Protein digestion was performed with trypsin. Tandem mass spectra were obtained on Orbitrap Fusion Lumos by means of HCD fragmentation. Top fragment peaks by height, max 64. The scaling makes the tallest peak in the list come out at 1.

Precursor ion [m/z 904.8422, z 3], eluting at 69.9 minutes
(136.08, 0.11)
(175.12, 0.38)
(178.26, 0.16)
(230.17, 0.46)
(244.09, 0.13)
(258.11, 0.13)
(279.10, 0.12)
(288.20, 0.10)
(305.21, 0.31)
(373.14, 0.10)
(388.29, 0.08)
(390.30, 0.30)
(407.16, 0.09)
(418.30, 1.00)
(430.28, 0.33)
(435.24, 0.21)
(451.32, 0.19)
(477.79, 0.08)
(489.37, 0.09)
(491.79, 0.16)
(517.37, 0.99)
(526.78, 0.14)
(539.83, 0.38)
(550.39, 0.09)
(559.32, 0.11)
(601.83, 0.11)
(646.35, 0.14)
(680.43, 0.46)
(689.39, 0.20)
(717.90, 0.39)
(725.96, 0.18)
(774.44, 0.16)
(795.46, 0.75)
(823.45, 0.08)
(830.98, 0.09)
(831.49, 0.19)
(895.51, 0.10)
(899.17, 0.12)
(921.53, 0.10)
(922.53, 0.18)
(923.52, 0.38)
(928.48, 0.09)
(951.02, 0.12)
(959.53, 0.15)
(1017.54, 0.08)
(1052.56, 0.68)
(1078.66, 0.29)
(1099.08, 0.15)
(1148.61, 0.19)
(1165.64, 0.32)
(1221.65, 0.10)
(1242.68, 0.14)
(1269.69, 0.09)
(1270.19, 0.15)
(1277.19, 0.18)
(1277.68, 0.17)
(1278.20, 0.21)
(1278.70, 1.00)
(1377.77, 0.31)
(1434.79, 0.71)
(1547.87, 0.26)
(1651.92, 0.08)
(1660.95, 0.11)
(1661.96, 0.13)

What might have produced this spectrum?
(tmtpro)-LVYDQELLGPSDK(tmtpro)SEAALR
Assignment confidence: near certain

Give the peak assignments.
136.08 is imm Y, 175.12 is y1, 244.09 is DQ internal, 258.11 is QE internal, 279.10 is YD internal, 288.20 is y2, 305.21 is intact tag, 373.14 is DQE internal, 390.30 is a1, 407.16 is YDQ internal, 418.30 is b1, 430.28 is y4, 489.37 is a2, 517.37 is b2, 539.83 is y7++, 559.32 is y5, 646.35 is y6, 680.43 is b3, 689.39 is y10++, 717.90 is y11++, 774.44 is y12++, 795.46 is b4, 830.98 is y13++, 899.17 is parent-NH3+++, 923.52 is b5, 951.02 is y15-NH3++, 959.53 is y15++, 1052.56 is b6, 1078.66 is y7, 1148.61 is b7-NH3, 1165.64 is b7, 1377.77 is y10, 1434.79 is y11, 1547.87 is y12, 1660.95 is y13, 1661.96 is y13 13C

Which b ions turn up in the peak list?
b1, b2, b3, b4, b5, b6 and b7.

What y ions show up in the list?
y1, y2, y4, y5, y6, y7, y10, y11, y12, y13 and y15.

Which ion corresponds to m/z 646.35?
For m/z 646.35, the assignment is y6: the last 6 residues (SEAALR), charge 1+.